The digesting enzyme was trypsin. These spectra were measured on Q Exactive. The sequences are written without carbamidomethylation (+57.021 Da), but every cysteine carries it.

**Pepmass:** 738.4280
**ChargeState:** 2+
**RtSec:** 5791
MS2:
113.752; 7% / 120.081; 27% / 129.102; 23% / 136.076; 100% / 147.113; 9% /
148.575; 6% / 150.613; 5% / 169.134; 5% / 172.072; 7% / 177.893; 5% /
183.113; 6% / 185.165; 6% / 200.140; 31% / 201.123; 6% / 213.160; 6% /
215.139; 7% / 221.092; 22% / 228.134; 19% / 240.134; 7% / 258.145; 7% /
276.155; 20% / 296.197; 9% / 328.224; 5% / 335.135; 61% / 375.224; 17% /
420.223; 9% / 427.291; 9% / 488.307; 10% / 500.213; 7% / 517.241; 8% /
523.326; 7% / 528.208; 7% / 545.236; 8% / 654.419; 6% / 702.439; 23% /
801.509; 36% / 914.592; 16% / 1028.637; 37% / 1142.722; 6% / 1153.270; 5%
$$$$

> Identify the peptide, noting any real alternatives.
YGNINIVTLLVEK
Confidence: 99%

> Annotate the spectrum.
136.076 immonium Y; 335.135 b3; 1028.637 y9; 801.509 y7; 200.140 internal-NI-CO; 702.439 y6; 129.102 y1-H2O; 221.092 b2; 276.155 y2; 228.134 internal-NI; 375.224 y3; 914.592 y8; 488.307 y4; 147.113 y1; 427.291 internal-IVTL; 545.236 b5-NH3; 258.145 y2-H2O; 172.072 internal-GN; 215.139 internal-TL; 201.123 internal-VT; 185.165 internal-IV-CO; 213.160 internal-IV; 183.113 internal-VT-H2O; 328.224 internal-TLL

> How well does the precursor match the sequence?
Expected m/z 738.4270; deviation +1.3 ppm.